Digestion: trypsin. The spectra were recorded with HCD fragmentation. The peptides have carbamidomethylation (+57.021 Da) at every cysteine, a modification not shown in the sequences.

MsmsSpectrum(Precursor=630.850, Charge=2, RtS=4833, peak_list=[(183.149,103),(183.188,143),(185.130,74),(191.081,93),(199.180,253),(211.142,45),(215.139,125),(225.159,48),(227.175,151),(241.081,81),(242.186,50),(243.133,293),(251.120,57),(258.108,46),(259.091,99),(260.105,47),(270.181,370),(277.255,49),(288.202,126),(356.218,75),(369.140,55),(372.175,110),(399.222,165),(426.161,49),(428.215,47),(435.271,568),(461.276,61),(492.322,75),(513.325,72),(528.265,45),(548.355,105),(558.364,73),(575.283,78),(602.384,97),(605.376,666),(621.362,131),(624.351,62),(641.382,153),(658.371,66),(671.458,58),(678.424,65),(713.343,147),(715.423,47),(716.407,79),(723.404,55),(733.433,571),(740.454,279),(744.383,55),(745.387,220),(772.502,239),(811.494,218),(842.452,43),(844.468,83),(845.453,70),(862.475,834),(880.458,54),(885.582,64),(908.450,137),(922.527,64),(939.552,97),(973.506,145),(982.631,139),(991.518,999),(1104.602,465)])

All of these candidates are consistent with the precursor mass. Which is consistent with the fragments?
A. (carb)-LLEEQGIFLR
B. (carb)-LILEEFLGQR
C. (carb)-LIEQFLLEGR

Candidate A, (carb)-LLEEQGIFLR.

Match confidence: 99%
Explained peaks: 288.20 = y2; 435.27 = y3; 548.36 = y4; 605.38 = y5; 733.43 = y6; 862.48 = y7; 991.52 = y8; 1104.60 = y9; 270.18 = b2; 399.22 = b3; 528.27 = b4; 713.34 = b6; 716.41 = y6-NH3; 844.47 = y7-H2O; 845.45 = y7-NH3; 242.19 = a2; 215.14 = LE-CO internal; 241.08 = EE-H2O internal; 243.13 = LE internal; 258.11 = EQ internal; 259.09 = EE internal; 372.18 = LEE internal; 428.22 = EQGI internal